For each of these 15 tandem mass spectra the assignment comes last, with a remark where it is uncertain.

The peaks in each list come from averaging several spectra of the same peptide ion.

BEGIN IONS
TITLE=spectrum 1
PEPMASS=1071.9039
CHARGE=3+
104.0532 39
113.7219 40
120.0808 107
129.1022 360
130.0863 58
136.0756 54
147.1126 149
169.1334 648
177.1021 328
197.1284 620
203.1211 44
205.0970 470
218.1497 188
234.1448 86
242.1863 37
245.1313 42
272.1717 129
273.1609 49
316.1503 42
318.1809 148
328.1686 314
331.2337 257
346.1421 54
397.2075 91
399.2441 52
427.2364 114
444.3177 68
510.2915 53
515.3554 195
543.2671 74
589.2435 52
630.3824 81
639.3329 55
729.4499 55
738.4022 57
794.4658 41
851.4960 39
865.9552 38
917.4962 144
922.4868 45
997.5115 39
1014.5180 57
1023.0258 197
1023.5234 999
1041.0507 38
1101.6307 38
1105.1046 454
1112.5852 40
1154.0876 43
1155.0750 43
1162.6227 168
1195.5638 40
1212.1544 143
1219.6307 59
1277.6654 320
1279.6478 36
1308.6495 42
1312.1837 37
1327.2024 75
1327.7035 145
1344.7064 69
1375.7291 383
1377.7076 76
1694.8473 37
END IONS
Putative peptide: GFIPVMVDPTC[Carbamidomethyl]SLLDELKPLC[Carbamidomethyl]VVDAILAK
Confidence: 90%
Elemental formula: C145H241N33O42S3
Peak identities:
imm M: 104.05
imm F: 120.08
y1-H2O: 129.10
y1-NH3: 130.09
y1: 147.11
a2: 177.10
b2: 205.10
y2: 218.15
b3: 318.18
PVM internal: 328.17
y3: 331.23
MVD internal: 346.14
PVMV internal: 427.24
y4: 444.32
y5: 515.36
y6: 630.38
y7: 729.45
y10: 1101.63

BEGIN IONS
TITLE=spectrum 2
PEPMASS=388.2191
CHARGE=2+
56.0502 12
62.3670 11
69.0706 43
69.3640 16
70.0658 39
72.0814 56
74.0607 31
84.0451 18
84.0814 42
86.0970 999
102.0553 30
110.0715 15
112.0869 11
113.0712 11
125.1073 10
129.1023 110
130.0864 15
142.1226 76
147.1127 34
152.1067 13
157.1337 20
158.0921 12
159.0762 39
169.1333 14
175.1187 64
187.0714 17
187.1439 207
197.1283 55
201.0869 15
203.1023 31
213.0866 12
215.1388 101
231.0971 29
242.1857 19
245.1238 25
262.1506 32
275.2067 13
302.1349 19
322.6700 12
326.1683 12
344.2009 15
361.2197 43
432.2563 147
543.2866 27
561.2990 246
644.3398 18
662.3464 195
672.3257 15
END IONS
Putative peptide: LS[Methyl]EAVSR
Confidence: 99%
Elemental formula: C32H58N10O12 | From protein: Colanic acid biosynthesis protein WcaK (wcaK, P71242)
Peak identities:
imm V: 72.08
imm E-H2O: 84.05
imm L/I: 86.10
imm E: 102.06
imm R-NH3: 112.09
y1-NH3: 158.09
y1: 175.12
a2: 187.14
b2-H2O: 197.13
EA internal: 201.09
S[Methyl]E-CO internal: 203.10
S[Methyl]E-H2O internal: 213.09
b2: 215.14
S[Methyl]E internal: 231.10
y2-NH3: 245.12
y2: 262.15
S[Methyl]EA internal: 302.13
y6-H2O 2+: 322.67
b3-H2O: 326.17
y3: 361.22
y4: 432.26
y5-H2O: 543.29
y5: 561.30
y6-H2O: 644.34
y6: 662.35

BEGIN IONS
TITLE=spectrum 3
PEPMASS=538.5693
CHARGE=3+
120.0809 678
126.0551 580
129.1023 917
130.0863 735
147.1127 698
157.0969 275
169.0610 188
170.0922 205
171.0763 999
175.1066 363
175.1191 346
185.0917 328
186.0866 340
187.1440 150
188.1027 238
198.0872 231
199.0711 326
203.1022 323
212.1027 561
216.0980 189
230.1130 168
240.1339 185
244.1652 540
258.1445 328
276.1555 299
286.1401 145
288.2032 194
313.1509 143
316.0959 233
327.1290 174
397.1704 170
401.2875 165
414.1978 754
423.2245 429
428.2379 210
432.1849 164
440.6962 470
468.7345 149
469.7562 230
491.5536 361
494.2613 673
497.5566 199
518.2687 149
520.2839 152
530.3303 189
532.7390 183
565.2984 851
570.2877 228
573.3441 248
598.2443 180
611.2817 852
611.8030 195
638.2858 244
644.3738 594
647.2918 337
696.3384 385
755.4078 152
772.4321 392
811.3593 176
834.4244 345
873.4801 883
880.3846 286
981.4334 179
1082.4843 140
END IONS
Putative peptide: QSPNTM[Carbamidomethyl]SDMAAFEK
Confidence: 95%
Elemental formula: C66H104N18O25S2 | From protein: Cytochrome bo(3) ubiquinol oxidase subunit 2 (cyoA, P0ABJ1)
Peak identities:
imm F: 120.08
y1-H2O: 129.10
y1-NH3: 130.09
y1: 147.11
a2: 188.10
b2-H2O: 198.09
b2-NH3: 199.07
b2: 216.10
y2-H2O: 258.14
y2: 276.16
b3: 313.15
y3: 423.22
y8-H2O 2+: 440.70
y4: 494.26
y5: 565.30
y6: 696.34
y7: 811.36
y8-H2O: 880.38

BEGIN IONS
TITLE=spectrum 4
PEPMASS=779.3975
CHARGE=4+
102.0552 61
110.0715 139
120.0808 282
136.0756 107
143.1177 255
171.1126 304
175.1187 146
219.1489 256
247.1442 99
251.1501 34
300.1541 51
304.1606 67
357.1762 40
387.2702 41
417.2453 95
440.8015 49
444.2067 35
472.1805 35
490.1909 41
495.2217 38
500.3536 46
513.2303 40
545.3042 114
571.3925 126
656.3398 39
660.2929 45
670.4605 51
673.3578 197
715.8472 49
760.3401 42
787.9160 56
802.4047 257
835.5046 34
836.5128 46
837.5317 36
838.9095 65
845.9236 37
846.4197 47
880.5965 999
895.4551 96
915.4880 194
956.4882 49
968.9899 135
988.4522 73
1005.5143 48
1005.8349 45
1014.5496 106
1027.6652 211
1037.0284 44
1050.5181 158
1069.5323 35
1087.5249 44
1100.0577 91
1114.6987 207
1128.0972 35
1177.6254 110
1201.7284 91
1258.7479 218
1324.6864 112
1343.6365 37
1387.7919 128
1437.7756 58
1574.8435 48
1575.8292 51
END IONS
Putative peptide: VFNFDHVEVAANPVHLF[Deamidated]YVLEQQIER
Confidence: 99%
Elemental formula: C145H212N36O41 | From protein: Serine/threonine kinase YeaG (yeaG, P0ACY3)
Peak identities:
imm E: 102.06
imm H: 110.07
imm F: 120.08
imm Y: 136.08
y1: 175.12
a2: 219.15
b2: 247.14
EVA internal: 300.15
y2: 304.16
y3: 417.25
y4: 545.30
y5-NH3: 656.34
y5: 673.36
b6: 760.34
y6: 802.40
b15 2+: 838.91
b16 2+: 895.46
y7: 915.49
b8: 988.45
y25 3+: 1005.83
y8: 1014.55
b9: 1087.52
y9: 1177.63
b12: 1343.64
y12: 1575.83

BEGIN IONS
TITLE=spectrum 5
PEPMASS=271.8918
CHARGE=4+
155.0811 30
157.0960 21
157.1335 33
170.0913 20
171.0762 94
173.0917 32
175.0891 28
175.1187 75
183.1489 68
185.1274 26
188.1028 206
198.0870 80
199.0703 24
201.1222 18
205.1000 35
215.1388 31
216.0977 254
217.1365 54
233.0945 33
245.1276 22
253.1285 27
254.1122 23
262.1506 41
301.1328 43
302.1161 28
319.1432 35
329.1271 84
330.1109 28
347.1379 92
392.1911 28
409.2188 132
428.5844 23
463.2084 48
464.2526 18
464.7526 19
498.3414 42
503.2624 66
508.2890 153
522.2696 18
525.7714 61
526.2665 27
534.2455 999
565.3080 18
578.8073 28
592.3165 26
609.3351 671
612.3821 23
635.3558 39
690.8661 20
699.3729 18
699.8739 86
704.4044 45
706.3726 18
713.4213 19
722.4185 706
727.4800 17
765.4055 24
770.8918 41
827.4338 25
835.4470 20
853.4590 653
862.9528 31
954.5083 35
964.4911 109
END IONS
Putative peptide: NTM[Oxidation]LTVFSR
Confidence: 99%
Elemental formula: C46H77N13O15S | From protein: Phosphoethanolamine transferase EptC (eptC, P0CB39)
Peak identities:
y1: 175.12
a2: 188.10
b2-H2O: 198.09
b2-NH3: 199.07
TV internal: 201.12
LT internal: 215.14
b2: 216.10
y2: 262.15
y3-NH3: 392.19
y3: 409.22
y4: 508.29
y5: 609.34
y6-H2O: 704.40
y6: 722.42

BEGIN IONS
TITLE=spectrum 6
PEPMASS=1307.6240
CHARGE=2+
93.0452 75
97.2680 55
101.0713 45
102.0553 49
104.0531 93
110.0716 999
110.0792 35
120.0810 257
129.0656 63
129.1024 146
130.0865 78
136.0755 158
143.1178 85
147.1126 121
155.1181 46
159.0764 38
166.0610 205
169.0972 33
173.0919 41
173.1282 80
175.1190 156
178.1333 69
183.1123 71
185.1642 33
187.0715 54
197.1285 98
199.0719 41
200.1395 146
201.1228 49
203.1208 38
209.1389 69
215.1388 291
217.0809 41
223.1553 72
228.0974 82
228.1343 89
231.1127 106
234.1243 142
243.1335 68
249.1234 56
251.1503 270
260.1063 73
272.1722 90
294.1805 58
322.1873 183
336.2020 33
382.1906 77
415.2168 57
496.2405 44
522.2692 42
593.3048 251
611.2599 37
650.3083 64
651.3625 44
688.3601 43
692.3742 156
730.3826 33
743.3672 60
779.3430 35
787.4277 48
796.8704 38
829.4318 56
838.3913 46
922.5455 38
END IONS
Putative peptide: LHM[Oxidation]QQAVFHHYYDVHVAAEFR
Confidence: 30%
Other candidates: LHMQQAVFHH[Oxidation]YYDVHVAAEFR - 30%; LHMQQAVFH[Oxidation]HYYDVHVAAEFR - 25%
The site of the modification is ambiguous.
From protein: Nicotinate phosphoribosyltransferase (pncB, P18133)
Peak identities (best match):
imm Q: 101.07
imm E: 102.06
imm M: 104.05
imm H: 110.07
imm F: 120.08
imm Y: 136.08
y1: 175.12
a2: 223.16
b2: 251.15
y2: 322.19
VHV internal: 336.20
y4: 522.27
y5: 593.30
y6: 692.37
y7: 829.43

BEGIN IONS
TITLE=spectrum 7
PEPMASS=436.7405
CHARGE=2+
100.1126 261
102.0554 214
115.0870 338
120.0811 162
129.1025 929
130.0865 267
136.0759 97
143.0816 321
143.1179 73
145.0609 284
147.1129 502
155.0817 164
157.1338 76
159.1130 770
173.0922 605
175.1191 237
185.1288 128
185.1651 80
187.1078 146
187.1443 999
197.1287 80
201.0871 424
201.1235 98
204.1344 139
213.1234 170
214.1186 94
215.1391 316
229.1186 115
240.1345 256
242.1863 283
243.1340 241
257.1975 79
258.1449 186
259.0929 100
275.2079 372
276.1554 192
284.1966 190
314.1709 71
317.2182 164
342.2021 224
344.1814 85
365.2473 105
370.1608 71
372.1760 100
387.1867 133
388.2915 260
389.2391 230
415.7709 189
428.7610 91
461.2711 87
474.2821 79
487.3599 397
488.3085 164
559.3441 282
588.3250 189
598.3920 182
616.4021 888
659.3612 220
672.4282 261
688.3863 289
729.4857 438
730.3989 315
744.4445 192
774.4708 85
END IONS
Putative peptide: AAAANWLR
Confidence: 90%
Elemental formula: C39H61N13O10 | From protein: HTH-type transcriptional regulator MalT (malT, P06993)
Peak identities:
a2: 115.09
b2: 143.08
y1: 175.12
b3: 214.12
y3: 474.28
y4: 588.33
y5: 659.36
y6: 730.40

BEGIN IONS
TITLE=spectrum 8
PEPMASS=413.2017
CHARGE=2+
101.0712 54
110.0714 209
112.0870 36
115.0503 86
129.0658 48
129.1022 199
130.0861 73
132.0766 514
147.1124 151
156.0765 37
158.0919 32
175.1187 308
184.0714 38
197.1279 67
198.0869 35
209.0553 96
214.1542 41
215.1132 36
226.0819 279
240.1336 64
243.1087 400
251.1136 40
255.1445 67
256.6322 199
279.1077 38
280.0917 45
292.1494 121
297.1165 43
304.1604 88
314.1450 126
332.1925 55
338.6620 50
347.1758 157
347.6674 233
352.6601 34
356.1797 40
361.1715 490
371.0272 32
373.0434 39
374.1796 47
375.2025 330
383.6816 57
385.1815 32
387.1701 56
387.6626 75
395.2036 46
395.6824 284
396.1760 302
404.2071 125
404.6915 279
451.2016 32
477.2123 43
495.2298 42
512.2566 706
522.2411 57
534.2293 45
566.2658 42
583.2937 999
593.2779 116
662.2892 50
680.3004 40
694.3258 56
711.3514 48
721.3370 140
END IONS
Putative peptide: NQAHAER
Confidence: 99%
Elemental formula: C32H52N14O12
Peak identities:
imm Q: 101.07
imm H: 110.07
imm R-NH3: 112.09
y1-NH3: 158.09
y1: 175.12
a2: 215.11
b2-NH3: 226.08
b2: 243.11
y4 2+: 256.63
y5 2+: 292.15
b3-NH3: 297.12
y2: 304.16
b3: 314.15
y6-H2O 2+: 347.18
y6-NH3 2+: 347.67
y6 2+: 356.18
y3: 375.20
prec-NH3 2+: 404.69
b4: 451.20
y4-NH3: 495.23
y4: 512.26
b5: 522.24
y5-NH3: 566.27
y5: 583.29
y6-NH3: 694.33
y6: 711.35

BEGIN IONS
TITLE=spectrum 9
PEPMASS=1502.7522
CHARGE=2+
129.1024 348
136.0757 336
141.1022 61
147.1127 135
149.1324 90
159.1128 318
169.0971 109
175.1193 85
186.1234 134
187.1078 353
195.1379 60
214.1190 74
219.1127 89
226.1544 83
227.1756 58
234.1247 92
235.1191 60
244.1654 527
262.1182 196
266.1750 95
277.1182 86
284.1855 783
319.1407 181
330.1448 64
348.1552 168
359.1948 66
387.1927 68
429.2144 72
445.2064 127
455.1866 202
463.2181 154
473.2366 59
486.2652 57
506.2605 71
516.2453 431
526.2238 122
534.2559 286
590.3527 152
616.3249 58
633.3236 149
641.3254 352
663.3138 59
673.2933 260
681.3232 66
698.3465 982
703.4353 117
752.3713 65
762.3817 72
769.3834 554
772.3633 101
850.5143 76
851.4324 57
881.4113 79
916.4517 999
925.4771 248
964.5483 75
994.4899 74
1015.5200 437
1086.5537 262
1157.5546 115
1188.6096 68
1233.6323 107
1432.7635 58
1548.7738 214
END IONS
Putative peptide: NPM[Oxidation]ELTDVADLLKSVEFAVFAGPANDPK
Confidence: 90%
Elemental formula: C134H210N32O44S | From protein: Aspartate--tRNA ligase (aspS, P21889)
Peak identities:
y1-H2O: 129.10
PA-CO internal: 141.10
y1: 147.11
SV-CO internal: 159.11
PA internal: 169.10
SV internal: 187.11
FA internal: 219.11
y2-H2O: 226.15
LL internal: 227.18
y2: 244.17
EF internal: 277.12
EFA-H2O internal: 330.14
EFA internal: 348.16
y3: 359.19
TDVA internal: 387.19
SVEF internal: 463.22
y4: 473.24
y6: 641.33
y7-NH3: 681.32
y7: 698.35
y8: 769.38
y9: 916.45
y10: 1015.52
y11: 1086.55
y12: 1233.63
y15: 1548.77

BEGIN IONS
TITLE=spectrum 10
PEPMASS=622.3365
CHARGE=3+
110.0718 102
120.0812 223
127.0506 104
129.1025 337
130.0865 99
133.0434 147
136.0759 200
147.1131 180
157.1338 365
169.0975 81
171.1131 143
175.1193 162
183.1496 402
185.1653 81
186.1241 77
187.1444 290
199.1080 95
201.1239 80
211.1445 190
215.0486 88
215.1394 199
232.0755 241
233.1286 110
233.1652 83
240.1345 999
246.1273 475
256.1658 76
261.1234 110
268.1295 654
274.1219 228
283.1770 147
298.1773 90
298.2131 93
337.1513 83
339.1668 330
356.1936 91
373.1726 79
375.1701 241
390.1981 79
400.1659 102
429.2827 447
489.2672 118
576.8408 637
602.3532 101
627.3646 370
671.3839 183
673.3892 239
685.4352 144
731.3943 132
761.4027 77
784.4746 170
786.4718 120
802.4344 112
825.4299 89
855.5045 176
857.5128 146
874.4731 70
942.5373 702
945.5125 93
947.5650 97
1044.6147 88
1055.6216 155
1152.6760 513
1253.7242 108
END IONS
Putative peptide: NGLAC[Pyro-carbamidomethyl]ITPISALNQPGKK
Confidence: 99%
From protein: Succinate dehydrogenase iron-sulfur subunit (sdhB, P07014)
Peak identities:
y1-H2O: 129.10
y1-NH3: 130.09
y1: 147.11
b3-NH3: 268.13
PGK internal: 283.18
PIS internal: 298.18
b4-NH3: 339.17
b4: 356.19
y4: 429.28
y11 2+: 576.84
y12 2+: 627.36
y6: 671.38
y7: 784.47
y8: 855.50
y9: 942.54
y10: 1055.62
y11: 1152.68
y12: 1253.72

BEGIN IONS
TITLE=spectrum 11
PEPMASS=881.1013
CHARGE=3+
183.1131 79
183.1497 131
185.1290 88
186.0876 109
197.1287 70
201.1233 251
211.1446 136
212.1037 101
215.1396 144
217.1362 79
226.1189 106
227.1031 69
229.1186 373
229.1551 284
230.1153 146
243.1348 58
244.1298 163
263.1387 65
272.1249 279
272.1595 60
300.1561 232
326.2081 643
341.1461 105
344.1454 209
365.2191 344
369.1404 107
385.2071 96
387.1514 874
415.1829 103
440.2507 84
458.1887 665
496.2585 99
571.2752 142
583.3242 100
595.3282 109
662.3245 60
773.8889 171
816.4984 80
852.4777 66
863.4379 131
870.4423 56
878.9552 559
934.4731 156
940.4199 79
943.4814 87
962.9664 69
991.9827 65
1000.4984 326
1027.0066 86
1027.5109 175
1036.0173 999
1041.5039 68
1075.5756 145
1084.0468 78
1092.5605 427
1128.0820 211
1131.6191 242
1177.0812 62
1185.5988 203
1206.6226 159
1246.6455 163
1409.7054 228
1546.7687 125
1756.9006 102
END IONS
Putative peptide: [Carbamyl]-DLDAIANEPLHYDWEALRESIK
Confidence: 99%
Elemental formula: C117H177N31O39
Peak identities:
SI-H2O internal: 183.11
PL-CO internal: 183.15
AI internal: 185.13
AN internal: 186.09
SI internal: 201.12
PL internal: 211.14
EP internal: 227.10
LD internal: 229.12
a2: 244.13
b2: 272.12
LDA internal: 300.16
NEP internal: 341.15
b3-H2O: 369.14
b3: 387.15
b4: 458.19
b5: 571.28
y12 2+: 773.89
y7: 816.50
y14-NH3 2+: 870.44
y14 2+: 878.96
y15-H2O 2+: 934.47
b16-NH3 2+: 940.42
y15 2+: 943.48
y16-NH3 2+: 991.98
y16 2+: 1000.50
y17-H2O 2+: 1027.01
y17-NH3 2+: 1027.51
y17 2+: 1036.02
y18-NH3 2+: 1084.05
y18 2+: 1092.56
y19 2+: 1128.08
y9: 1131.62
y20-NH3 2+: 1177.08
y20 2+: 1185.60
y10: 1246.65
y11: 1409.71
y12: 1546.77
y14: 1756.90

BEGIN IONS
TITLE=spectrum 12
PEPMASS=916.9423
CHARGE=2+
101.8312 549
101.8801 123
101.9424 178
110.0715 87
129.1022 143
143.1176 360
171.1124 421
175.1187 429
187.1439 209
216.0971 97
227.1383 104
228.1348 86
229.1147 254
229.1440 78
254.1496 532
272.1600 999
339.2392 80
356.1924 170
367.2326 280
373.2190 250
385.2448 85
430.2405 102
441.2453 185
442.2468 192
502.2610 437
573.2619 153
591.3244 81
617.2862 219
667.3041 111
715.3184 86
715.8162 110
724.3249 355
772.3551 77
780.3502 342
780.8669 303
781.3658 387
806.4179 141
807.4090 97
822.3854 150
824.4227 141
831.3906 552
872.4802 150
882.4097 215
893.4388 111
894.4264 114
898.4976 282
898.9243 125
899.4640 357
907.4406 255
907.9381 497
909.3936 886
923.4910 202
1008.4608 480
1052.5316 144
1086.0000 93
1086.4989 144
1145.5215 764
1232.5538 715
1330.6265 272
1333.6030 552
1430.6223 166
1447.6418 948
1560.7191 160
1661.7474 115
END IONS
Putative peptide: GITINTSHVEY[Nitrosyl]DTPTR
Confidence: 99%
Elemental formula: C77H121N23O29
Peak identities:
imm H: 110.07
a2: 143.12
b2: 171.11
y1: 175.12
b3-H2O: 254.15
b3: 272.16
y3-NH3: 356.19
b4-H2O: 367.23
y3: 373.22
b4: 385.24
y10 2+: 617.29
y12-H2O 2+: 715.82
y13-H2O 2+: 772.36
b8-H2O: 806.42
b8-NH3: 807.41
b8: 824.42
prec-H2O 2+: 907.94
b9: 923.49
b10: 1052.53
y12-H2O: 1430.62

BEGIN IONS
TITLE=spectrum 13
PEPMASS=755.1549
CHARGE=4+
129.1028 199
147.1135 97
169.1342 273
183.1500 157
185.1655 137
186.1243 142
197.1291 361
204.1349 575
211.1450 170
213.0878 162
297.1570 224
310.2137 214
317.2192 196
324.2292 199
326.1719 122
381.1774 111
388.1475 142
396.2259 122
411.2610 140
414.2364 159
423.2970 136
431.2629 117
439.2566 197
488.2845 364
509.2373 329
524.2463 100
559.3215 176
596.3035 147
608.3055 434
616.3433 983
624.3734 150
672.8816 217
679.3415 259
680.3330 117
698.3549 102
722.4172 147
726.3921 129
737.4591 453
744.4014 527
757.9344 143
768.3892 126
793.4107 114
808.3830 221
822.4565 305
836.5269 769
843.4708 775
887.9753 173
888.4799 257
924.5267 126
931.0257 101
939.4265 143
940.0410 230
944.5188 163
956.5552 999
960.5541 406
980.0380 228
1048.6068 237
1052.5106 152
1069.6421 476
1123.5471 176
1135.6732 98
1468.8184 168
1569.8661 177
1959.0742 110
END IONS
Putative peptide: PDPAQVAEM[Oxidation]LAPVLTGNDLILVQGAGNIGK
Confidence: 65%
Other candidates: PDPAQVAEMLAP[Oxidation]VLTGNDLILVQGAGNIGK - 35%
The site of the modification is ambiguous.
Peak identities (best match):
y1-H2O: 129.10
y1: 147.11
PV-CO internal: 169.13
y2-H2O: 186.12
PV internal: 197.13
y2: 204.13
b2: 213.09
PAQ internal: 297.16
PVL internal: 310.21
y3: 317.22
b4: 381.18
TGND internal: 388.15
PAQV internal: 396.23
PVLT internal: 411.26
y4-NH3: 414.24
y4: 431.26
y5: 488.28
b5: 509.24
y6: 559.32
PAQVAE internal: 596.30
b6: 608.31
y7: 616.34
b7: 679.34
b7 isotope: 680.33
y15-NH3 2+: 726.39
y8: 744.40
b8: 808.38
y9: 843.47
y19-H2O 2+: 931.03
y19 2+: 940.04
y10: 956.56
y11: 1069.64
y15: 1468.82
y16: 1569.87

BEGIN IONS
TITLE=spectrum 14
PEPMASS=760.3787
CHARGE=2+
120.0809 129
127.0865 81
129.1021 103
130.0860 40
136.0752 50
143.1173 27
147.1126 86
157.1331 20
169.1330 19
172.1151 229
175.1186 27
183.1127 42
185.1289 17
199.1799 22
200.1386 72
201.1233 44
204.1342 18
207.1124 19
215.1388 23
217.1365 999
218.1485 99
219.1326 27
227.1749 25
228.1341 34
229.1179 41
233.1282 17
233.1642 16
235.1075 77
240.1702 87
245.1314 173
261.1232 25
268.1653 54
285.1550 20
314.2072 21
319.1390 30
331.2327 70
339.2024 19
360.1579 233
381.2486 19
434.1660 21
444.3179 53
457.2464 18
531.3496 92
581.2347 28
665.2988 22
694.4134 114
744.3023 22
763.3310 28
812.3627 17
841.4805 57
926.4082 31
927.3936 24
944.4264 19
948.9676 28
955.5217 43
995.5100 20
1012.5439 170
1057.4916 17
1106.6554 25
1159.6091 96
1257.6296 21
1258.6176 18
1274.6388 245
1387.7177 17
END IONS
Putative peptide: MIDFGN[Deamidated]FYSLIAK
Confidence: 99%
Elemental formula: C72H106N14O20S | From protein: tRNA U34 carboxymethyltransferase (cmoB, P76291)
Peak identities:
imm F: 120.08
y1-H2O: 129.10
y1-NH3: 130.09
imm Y: 136.08
y1: 147.11
IA-CO internal: 157.13
IA internal: 185.13
LI-CO internal: 199.18
y2-H2O: 200.14
y2-NH3: 201.12
a2: 217.14
y2: 218.15
LI internal: 227.17
ID internal: 229.12
b2: 245.13
y3-NH3: 314.21
y3: 331.23
b3: 360.16
y4: 444.32
y5: 531.35
y6: 694.41
y7: 841.48
y9-H2O: 995.51

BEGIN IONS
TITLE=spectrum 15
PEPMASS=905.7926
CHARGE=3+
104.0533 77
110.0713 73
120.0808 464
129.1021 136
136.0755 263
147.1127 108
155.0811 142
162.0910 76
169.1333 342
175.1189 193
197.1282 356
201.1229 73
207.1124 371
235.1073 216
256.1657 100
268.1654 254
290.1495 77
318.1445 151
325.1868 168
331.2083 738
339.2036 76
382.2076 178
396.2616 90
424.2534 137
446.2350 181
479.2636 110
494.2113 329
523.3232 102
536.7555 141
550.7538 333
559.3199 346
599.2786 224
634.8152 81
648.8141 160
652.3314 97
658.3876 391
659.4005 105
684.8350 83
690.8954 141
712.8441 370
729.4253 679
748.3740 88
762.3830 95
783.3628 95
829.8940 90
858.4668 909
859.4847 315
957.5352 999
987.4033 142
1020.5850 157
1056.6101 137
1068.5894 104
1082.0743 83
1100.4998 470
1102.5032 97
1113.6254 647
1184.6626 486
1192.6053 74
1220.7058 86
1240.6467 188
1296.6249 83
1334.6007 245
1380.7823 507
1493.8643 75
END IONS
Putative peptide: FSPGYMAMAHQ[Deamidated]LPVAGVVEAVIDGVR
Confidence: 99%
Elemental formula: C122H191N31O35S2 | From protein: Adenosine deaminase (add, P22333)
Peak identities:
imm M: 104.05
imm H: 110.07
imm F: 120.08
imm Y: 136.08
PG internal: 155.08
PV-CO internal: 169.13
y1: 175.12
PV internal: 197.13
a2: 207.11
b2: 235.11
GVV internal: 256.17
PVA internal: 268.17
PGY internal: 318.14
PVAG internal: 325.19
y3: 331.21
PVAGV internal: 424.25
y4: 446.24
PVAGVV internal: 523.32
y5: 559.32
y6: 658.39
y6 isotope: 659.40
y14 2+: 690.90
y7: 729.43
y8: 858.47
y8 isotope: 859.48
y9: 957.54
y10: 1056.61
y11: 1113.63
y12: 1184.66
y23 2+: 1192.61
y14: 1380.78
y15: 1493.86

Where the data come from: The sample material stems from Escherichia coli. MS2 fragmentation method: HCD.